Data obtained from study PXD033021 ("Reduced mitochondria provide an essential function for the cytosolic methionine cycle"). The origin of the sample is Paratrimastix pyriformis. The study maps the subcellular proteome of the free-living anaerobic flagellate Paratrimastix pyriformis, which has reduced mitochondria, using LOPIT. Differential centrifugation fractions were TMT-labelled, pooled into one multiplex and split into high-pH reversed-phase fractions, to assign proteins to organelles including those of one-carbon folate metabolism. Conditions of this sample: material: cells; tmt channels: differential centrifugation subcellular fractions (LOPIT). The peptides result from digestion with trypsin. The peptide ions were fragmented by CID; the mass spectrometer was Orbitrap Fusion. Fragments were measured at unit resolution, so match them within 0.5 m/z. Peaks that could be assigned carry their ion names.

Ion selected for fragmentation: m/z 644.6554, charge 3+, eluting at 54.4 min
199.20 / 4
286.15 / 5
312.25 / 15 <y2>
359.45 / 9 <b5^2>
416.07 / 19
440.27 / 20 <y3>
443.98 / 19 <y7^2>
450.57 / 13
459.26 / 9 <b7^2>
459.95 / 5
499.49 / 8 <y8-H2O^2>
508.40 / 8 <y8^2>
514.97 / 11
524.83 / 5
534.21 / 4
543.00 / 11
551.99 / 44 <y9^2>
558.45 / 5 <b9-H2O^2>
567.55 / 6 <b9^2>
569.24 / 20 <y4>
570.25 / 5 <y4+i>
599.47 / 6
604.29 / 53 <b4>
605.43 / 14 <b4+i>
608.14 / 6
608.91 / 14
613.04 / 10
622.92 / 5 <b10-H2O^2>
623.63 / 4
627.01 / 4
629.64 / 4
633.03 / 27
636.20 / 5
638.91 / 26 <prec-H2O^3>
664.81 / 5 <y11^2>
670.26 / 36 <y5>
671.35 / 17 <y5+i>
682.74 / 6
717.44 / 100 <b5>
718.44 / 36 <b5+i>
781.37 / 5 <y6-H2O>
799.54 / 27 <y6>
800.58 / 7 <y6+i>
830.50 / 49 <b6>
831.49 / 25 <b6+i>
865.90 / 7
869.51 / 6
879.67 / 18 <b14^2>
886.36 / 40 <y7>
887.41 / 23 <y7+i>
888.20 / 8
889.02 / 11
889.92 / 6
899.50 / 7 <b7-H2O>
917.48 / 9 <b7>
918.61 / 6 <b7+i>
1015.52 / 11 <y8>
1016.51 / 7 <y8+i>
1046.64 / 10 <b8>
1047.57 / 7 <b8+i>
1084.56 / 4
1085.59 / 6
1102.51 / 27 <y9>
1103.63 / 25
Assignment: (tmt)-GSTEIISESETEQHR
Est. probability: 0.99
Monoisotopic mass: 1930.9435 Da
Share of listed intensity explained: 76%
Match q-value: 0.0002
Residues the ladder does not order: G1-E4